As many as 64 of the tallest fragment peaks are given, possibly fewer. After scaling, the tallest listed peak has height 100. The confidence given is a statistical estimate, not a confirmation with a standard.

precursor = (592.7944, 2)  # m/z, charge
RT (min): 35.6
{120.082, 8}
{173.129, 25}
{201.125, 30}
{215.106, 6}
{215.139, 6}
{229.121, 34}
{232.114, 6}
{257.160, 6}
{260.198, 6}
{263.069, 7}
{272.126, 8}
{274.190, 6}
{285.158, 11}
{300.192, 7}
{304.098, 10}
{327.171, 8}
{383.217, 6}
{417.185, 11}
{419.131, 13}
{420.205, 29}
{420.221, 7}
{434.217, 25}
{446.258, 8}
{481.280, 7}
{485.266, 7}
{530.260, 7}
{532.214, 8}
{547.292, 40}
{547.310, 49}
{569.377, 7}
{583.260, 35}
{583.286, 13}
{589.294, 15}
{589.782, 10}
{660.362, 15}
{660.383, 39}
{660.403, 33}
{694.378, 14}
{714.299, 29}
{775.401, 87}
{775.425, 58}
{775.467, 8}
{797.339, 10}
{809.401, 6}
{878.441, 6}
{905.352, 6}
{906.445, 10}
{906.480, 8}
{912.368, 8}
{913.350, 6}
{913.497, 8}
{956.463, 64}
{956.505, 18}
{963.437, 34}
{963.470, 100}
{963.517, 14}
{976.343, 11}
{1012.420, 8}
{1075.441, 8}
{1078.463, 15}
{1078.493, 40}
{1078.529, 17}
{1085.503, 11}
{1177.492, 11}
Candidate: VEFDTFGELK (98%)
Mods: none
Monoisotopic mass: 1183.5761 Da
Mass error: -1.6 ppm
Explained intensity: 15%
Cleavages seen: 6 of 9
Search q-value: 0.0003
Protein match: Fumarate hydratase, mitochondrial (Fh, P97807)
Position in protein: 49-58
Observed mass: 1183.574 Da
Peaks accounted for:
956.46  y8
229.12  b2
201.13  a2
694.38  y6
1085.50  y9
120.08  imm. F
446.26  y4
260.20  y2
809.40  y7

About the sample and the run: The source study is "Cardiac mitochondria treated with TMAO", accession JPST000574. The sample was obtained from Mus musculus. The sample: run type: fraction series; material: cardiac mitochondria; extract: SDS-PAGE in-gel tryptic digest. The protease used was trypsin. MS used: TripleTOF 5600.